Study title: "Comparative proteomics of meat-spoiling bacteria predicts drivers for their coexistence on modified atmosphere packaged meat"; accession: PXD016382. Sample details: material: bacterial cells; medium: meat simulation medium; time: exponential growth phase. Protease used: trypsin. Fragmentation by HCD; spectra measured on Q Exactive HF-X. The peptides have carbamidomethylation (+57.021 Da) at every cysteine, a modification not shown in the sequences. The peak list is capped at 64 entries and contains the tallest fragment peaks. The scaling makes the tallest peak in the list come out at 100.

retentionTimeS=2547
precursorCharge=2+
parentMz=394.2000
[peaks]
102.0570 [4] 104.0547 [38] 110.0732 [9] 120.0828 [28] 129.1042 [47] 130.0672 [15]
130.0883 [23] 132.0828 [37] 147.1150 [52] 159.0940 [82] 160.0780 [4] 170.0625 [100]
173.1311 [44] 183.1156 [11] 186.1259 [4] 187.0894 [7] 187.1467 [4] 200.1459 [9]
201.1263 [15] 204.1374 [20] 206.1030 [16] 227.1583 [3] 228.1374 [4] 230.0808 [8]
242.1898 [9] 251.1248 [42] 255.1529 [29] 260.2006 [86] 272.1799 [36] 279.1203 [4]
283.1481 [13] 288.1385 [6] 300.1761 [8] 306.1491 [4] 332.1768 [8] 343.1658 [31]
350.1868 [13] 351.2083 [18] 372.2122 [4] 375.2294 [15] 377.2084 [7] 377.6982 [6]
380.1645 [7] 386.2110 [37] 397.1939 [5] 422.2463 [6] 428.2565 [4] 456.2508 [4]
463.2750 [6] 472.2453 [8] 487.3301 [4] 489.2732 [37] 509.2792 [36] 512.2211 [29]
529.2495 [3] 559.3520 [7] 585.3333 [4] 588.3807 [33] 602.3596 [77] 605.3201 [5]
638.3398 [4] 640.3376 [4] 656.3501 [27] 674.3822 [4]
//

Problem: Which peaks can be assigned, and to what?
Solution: 147.12 [y1 +K] | 204.14 [y2 +G] | 351.21 [y3 +F] | 422.25 [y4 +A] | 509.28 [y5 +S] | 656.35 [y6 +F] | 279.12 [b2 +MF] | 129.10 [y1-H2O] | 130.09 [y1-NH3] | 186.13 [y2-H2O] | 638.34 [y6-H2O] | 251.12 [a2] | 288.14 [int(FSA-H2O)] | 306.15 [int(FSA)] | 104.05 [imm M] | 120.08 [imm F]

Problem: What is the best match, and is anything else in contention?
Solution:
1. MFSAFGK 99%

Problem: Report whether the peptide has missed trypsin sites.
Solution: No.

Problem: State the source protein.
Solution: DUF975 domain-containing protein (CNY62_10155, A0A291KHP3, Brochothrix thermosphacta), residues 97 to 103; the same sequence is also encoded elsewhere (other genes: 1).

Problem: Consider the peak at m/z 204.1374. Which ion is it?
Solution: The peak at m/z 204.1374 is the ion y2, which here means the last 2 residues (GK), charge 1+.

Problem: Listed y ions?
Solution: y1, y2, y3, y4, y5 and y6.